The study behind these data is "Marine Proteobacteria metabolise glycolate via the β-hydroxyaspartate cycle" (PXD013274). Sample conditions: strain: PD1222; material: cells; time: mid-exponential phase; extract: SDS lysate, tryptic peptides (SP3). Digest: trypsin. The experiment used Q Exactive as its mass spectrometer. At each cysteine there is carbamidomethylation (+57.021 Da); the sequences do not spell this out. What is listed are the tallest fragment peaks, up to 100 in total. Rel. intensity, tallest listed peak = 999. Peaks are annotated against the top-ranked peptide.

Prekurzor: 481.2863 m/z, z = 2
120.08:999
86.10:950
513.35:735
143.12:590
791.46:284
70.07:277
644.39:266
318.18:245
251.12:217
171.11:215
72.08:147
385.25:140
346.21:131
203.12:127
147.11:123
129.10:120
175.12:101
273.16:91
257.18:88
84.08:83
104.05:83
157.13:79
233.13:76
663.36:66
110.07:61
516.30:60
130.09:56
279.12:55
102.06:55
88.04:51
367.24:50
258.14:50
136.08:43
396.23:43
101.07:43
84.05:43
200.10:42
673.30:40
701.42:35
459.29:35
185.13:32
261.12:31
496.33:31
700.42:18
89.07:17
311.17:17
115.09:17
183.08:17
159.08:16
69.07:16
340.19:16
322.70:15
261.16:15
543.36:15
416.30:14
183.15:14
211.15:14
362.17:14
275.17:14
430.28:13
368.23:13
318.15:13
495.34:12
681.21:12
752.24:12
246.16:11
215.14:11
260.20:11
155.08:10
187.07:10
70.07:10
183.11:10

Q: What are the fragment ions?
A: y1 +K (147.11), y3 +LR (416.30), y4 +P (513.35), y4++ (257.18), y5 +M (644.39), y5++ (322.70), y6 +F (791.46), y6++ (396.23), b2 +GL (171.11), b3 +F (318.18), y1-H2O (129.10), y1-NH3 (130.09), y4-NH3 (496.33), a2 (143.12), internal PL-CO (183.15), internal PL (211.15), internal FM-CO (251.12), internal LF (261.16), internal FM (279.12), internal PLR (367.24), P immonium (70.07), K-NH3 immonium (84.08), L/I immonium (86.10), M immonium (104.05), F immonium (120.08)

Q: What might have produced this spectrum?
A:
  GLFMPLRK 98%

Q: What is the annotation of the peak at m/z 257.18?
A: For m/z 257.18, the assignment is y4++: the last 4 residues (PLRK), charge 2+.